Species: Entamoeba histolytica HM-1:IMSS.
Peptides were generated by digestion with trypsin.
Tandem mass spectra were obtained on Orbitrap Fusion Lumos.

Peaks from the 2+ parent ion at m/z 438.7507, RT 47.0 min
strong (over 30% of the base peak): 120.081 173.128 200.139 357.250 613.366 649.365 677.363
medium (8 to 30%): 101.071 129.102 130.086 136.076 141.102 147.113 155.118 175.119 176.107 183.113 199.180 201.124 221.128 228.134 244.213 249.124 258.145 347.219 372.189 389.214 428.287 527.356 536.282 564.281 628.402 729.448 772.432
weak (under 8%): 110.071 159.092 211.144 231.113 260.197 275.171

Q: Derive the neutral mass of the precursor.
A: Take the m/z, subtract 1.00728, multiply what remains by 2, and you get 875.487 Da.

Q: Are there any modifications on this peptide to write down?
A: None.

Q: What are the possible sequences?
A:
1. NILFNQK (confidence 99%)

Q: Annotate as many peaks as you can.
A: 120.081 = Imm-F, 200.139 = a2, 649.365 = y5, 536.282 = y4, 129.102 = y1-H2O, 147.113 = y1, 228.134 = b2, 389.214 = y3, 101.071 = Imm-Q, 130.086 = y1-NH3, 258.145 = y2-NH3, 372.189 = y3-NH3, 275.171 = y2

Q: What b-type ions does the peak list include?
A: b2.

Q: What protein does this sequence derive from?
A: MPN domain-containing protein (EHI_050500, C4LTS3), residues 308 to 314.